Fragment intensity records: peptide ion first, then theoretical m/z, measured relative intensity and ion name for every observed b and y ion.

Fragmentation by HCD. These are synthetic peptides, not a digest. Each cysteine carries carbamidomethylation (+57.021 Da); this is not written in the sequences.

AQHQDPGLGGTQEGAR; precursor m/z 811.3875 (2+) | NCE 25
175.119 2 y1
200.103 3 b2
303.178 5 y3
337.162 20 b3
432.220 2 y4
465.220 20 b4
521.767 1 y11^2
560.279 1 y5
580.247 76 b5
643.310 3 y13^2
661.326 1 y6
677.300 1 b6
711.840 100 y14^2
718.348 4 y7
734.322 1 b7
775.369 15 y8
775.869 4 y15^2
847.406 10 b8
888.453 2 y9
904.427 3 b9
945.475 3 y10
1042.528 91 y11
1062.496 1 b11
1157.555 26 y12
1190.555 1 b12
1285.613 15 y13
1319.597 3 b13
1422.672 5 y14
1447.656 2 b15

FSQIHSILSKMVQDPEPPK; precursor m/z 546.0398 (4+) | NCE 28
147.113 20 y1
171.113 6 y3^2
235.108 13 b2
244.166 14 y2
307.158 3 b5^2
341.218 54 y3
567.314 35 y5
569.303 6 y15^3
649.684 19 y17^3
678.694 80 y18^3
679.015 100 b18^3
682.341 27 y6
684.863 13 y12^2
784.921 14 y14^2
807.919 14 b14^2
810.399 8 y7
853.451 14 y15^2
1040.508 6 y9

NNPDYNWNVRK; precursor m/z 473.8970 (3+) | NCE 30
147.113 18 y1
229.093 25 b2
303.214 9 y2
351.706 3 y5^2
402.282 10 y3
408.727 4 y6^2
490.259 36 y7^2
516.325 28 y4
547.773 31 y8^2
596.299 100 y9^2
653.320 3 y10^2
702.405 25 y5
816.448 23 y6
979.511 23 y7
1094.538 22 y8

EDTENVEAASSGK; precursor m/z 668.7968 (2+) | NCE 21
147.113 2 y1
204.134 7 y2
245.077 14 b2
291.166 14 y3
346.124 6 b3
378.198 33 y4
431.717 1 y9^2
449.235 22 y5
475.167 9 b4
496.238 2 y10^2
520.273 33 y6
546.762 19 y11^2
589.210 7 b5
604.276 2 y12^2
649.315 100 y7
688.278 16 b6
748.384 30 y8
817.321 5 b7
862.427 42 y9
888.358 4 b8
959.395 6 b9
991.469 14 y10
1046.427 2 b10
1092.517 12 y11

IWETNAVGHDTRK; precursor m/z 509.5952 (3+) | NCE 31
147.113 1 y1
300.171 22 b2
303.214 1 y2
328.677 2 y5^2
357.188 4 y6^2
404.262 21 y3
406.722 4 y7^2
429.213 2 b3
442.241 4 y8^2
499.262 10 y9^2
504.749 1 b9^2
519.289 6 y4
530.261 1 b4
549.786 35 y10^2
614.307 100 y11^2
644.304 1 b5
656.347 7 y5
707.347 70 y12^2
713.369 34 y6
812.437 12 y7
883.474 5 y8
997.517 3 y9
1098.565 4 y10
1227.608 1 y11

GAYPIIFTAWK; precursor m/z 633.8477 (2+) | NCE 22
129.066 1 b2
147.113 2 y1
292.129 16 b3
333.192 1 y2
389.182 3 b4
404.229 1 y3
439.760 1 y7^2
488.287 100 y8^2
502.266 2 b5
505.277 3 y4
569.818 38 y9^2
615.350 3 b6
652.345 7 y5
762.419 1 b7
765.429 9 y6
863.466 1 b8
878.513 5 y7
934.503 1 b9
975.566 49 y8
1120.583 1 b10
1138.630 2 y9

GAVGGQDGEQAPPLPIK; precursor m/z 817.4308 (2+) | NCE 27
147.113 15 y1
228.134 8 b3
285.156 8 b4
342.177 9 b5
357.250 71 y3
567.386 6 y5
664.439 100 y6
735.476 24 y7
753.402 9 y15^2
863.535 14 y8
970.422 23 b11
992.578 7 y9
1049.599 18 y10
1164.626 26 y11
1277.612 14 b14
1406.727 15 y14

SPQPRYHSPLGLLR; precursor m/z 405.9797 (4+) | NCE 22
144.605 1 y2^2
175.119 4 y1
185.092 5 b2
201.147 4 y3^2
229.658 2 y4^2
286.200 1 y5^2
288.203 23 y2
289.480 2 b7^3
313.151 1 b3
318.491 8 b8^3
334.726 27 y6^2
350.842 6 b9^3
378.242 6 y7^2
388.537 9 b10^3
401.287 11 y3
407.544 3 b11^3
433.717 23 b7^2
436.923 7 y11^3
458.309 100 y4
477.233 42 b8^2
479.609 12 y12^3
511.960 81 y13^3
525.759 10 b9^2
571.393 12 y5
582.301 5 b10^2
610.812 17 b11^2
654.880 17 y11^2
667.354 1 b12^2
668.445 12 y6
718.910 1 y12^2
729.368 1 b6
755.477 1 y7
866.427 2 b7
953.459 1 b8

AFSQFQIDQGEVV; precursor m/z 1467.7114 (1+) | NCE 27
219.113 16 b2
434.203 33 b4
531.277 14 y5
581.272 51 b5
709.330 72 b6
822.414 100 b7
887.447 14 y8
937.441 37 b8
1065.500 33 b9
1122.521 26 b10
1251.564 30 b11
1350.632 25 b12

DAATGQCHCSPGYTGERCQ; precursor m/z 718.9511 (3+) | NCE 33
147.076 12 y1
187.071 100 b2
258.108 36 b3
307.107 5 y2
325.140 1 y5^2
359.156 12 b4
375.664 7 y6^2
457.195 1 y7^2
463.208 12 y3
501.182 1 b9^2
534.232 24 y9^2
544.236 1 b6
544.698 1 b10^2
577.748 1 y10^2
592.251 10 y4
621.735 1 b12^2
649.272 55 y5
703.267 1 b13^2
726.293 10 y12^2
750.320 57 y6
806.308 9 y13^2
841.326 2 b8
870.338 2 y14^2
898.849 27 y15^2
913.383 12 y7
949.372 27 y16^2
970.405 18 y8
984.891 13 y17^2
1001.356 3 b9
1020.409 1 y18^2
1067.458 34 y9
1088.388 4 b10
1154.490 12 y10
1242.463 2 b12
1314.520 5 y11
1451.579 1 y12

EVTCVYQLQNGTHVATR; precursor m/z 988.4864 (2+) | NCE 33
175.119 18 y1
229.118 28 b2
276.167 19 y2
330.166 5 b3
347.204 61 y3
446.272 21 y4
490.197 29 b4
583.331 29 y5
589.265 19 b5
694.357 6 y12^2
741.400 34 y7
823.907 4 y14^2
855.443 55 y8
874.431 15 y15^2
880.387 6 b7
983.502 96 y9
993.471 11 b8
1096.586 90 y10
1224.644 69 y11
1387.708 100 y12
1486.776 6 y13
1646.807 5 y14